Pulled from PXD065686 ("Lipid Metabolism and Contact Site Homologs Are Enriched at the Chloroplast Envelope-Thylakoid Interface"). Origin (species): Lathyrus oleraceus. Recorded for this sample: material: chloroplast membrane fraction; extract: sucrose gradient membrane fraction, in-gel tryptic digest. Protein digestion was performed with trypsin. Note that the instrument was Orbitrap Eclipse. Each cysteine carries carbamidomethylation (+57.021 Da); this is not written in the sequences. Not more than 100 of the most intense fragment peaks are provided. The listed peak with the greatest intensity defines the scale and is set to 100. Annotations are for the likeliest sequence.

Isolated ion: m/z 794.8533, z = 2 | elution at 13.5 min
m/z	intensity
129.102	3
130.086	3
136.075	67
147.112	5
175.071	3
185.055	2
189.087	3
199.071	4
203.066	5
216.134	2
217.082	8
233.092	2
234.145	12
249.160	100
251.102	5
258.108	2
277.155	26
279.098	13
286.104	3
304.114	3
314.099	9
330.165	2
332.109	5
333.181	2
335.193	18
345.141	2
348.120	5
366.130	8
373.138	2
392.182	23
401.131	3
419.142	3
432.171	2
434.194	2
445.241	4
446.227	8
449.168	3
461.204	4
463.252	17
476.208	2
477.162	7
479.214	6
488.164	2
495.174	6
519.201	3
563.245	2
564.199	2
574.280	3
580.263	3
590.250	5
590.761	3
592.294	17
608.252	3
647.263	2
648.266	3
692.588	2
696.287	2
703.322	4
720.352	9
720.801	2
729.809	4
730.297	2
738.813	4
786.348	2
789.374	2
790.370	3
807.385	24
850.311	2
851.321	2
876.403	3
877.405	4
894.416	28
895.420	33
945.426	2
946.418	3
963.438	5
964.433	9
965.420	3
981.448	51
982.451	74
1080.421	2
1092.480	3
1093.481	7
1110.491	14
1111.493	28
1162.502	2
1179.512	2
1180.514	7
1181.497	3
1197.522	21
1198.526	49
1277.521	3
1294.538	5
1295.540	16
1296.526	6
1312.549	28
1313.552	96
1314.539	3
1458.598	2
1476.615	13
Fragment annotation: y(1)-H2O (129.102); y(1)-NH3 (130.086); imm. Y (136.075); y(1) (147.112); int. SS (175.071); int. DS-H2O (185.055); int. TS (189.087); int. SE-H2O (199.071); int. DS (203.066); y(2)-H2O (216.134); int. SE (217.082); y(2) (234.145); a(2) (249.160); int. YD-CO (251.102); int. QE (258.108); b(2) (277.155); int. YD (279.098); int. SES-H2O (286.104); int. SES (304.114); int. DSE-H2O (314.099); int. DSE (332.109); y(3) (335.193); int. SQE (345.141); int. YDS-H2O (348.120); int. YDS (366.130); b(3) (392.182); int. DSES (419.142); int. SSQE (432.171); y(4)-H2O (445.241); y(4)-NH3 (446.227); b(4)-H2O (461.204); y(4) (463.252); b(4) (479.214); int. YDSE (495.174); y(5)-H2O (574.280); a(5) (580.263); b(5)-H2O (590.250); y(5) (592.294); b(5) (608.252); y(12)-NH3++ (648.266); y(6)-NH3 (703.322); y(6) (720.352); y(7)-H2O (789.374); y(7) (807.385); y(8)-H2O (876.403); y(8) (894.416); y(9)-H2O (963.438); y(9) (981.448); y(10)-H2O (1092.480); y(10) (1110.491); y(11)-H2O (1179.512); y(11) (1197.522); y(12)-H2O (1294.538); y(12) (1312.549); y(13)-NH3 (1458.598)
Match: IYDSESSSQEQTSK
P(correct): 99%
Modified residues: none
Elemental formula: C64H101N17O30
Precursor error: +1.3 ppm
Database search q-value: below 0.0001
Taxon: Pisum sativum
Order taken from the database: I1-Y2